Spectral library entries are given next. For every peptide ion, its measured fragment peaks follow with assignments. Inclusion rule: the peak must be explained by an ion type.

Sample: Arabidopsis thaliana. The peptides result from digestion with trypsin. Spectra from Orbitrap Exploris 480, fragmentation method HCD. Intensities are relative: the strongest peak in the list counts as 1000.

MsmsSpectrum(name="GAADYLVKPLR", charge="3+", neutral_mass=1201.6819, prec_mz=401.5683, ions={
    129.064: (436, "b2"),
    129.111: (26, "imm R"),
    136.074: (1000, "imm Y"),
    143.080: (54, "internal AA"),
    159.074: (65, "internal AD-CO"),
    175.117: (222, "y1"),
    187.068: (108, "internal AD"),
    211.141: (26, "internal PL"),
    228.168: (57, "internal VK"),
    249.156: (154, "internal YL-CO"),
    251.099: (194, "internal DY-CO"),
    257.175: (32, "y4^2+"),
    277.151: (117, "internal YL"),
    279.093: (180, "internal DY"),
    306.709: (57, "y5^2+"),
    350.129: (483, "internal ADY"),
    363.250: (184, "y6^2+"),
    368.223: (92, "y3-NH3"),
    385.249: (597, "y3"),
    392.177: (109, "internal DYL"),
    444.780: (266, "y7^2+"),
    463.210: (124, "internal ADYL"),
    496.311: (49, "y4-NH3"),
    502.293: (199, "y8^2+"),
    513.343: (726, "y4"),
    537.809: (347, "y9^2+"),
    595.385: (44, "y5-NH3"),
    612.409: (902, "y5"),
    725.492: (362, "y6"),
    888.548: (92, "y7")
})
Assignment confidence: secure

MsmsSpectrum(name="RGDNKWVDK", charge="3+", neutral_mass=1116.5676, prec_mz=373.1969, ions={
    129.100: (1000, "y1-H2O"),
    130.084: (521, "y1-NH3"),
    147.111: (525, "y1"),
    159.089: (542, "imm W"),
    214.126: (55, "b2"),
    244.125: (89, "y2-H2O"),
    245.110: (76, "y2-NH3"),
    262.136: (677, "y2"),
    265.630: (145, "y4-NH3^2+"),
    277.633: (211, "b5-NH3^2+"),
    286.150: (82, "b5^2+"),
    312.124: (72, "b3-NH3"),
    329.152: (958, "b3"),
    361.202: (302, "y3"),
    367.516: (97, "prec-NH3^3+"),
    370.184: (55, "b6-H2O^2+"),
    370.673: (64, "b6-NH3^2+"),
    379.182: (72, "b6^2+"),
    386.699: (72, "y6-NH3^2+"),
    395.209: (98, "y6^2+"),
    426.168: (74, "b4-NH3"),
    428.719: (60, "b7^2+"),
    443.192: (275, "b4"),
    477.720: (73, "b8-NH3^2+"),
    547.277: (362, "y4"),
    554.262: (112, "b5-NH3"),
    571.285: (381, "b5")
})
Assignment confidence: secure

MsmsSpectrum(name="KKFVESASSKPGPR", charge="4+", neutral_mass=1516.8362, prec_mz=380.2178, ions={
    120.079: (491, "imm F"),
    129.101: (1000, "b2^2+"),
    131.079: (85, "internal SA-CO"),
    159.075: (93, "internal SA"),
    175.117: (138, "y1"),
    213.623: (142, "y4^2+"),
    216.131: (120, "internal SK"),
    329.187: (163, "y3"),
    364.702: (186, "y7^2+"),
    400.218: (84, "y8^2+"),
    426.239: (677, "y4"),
    443.736: (138, "y9^2+")
})
Assignment confidence: secure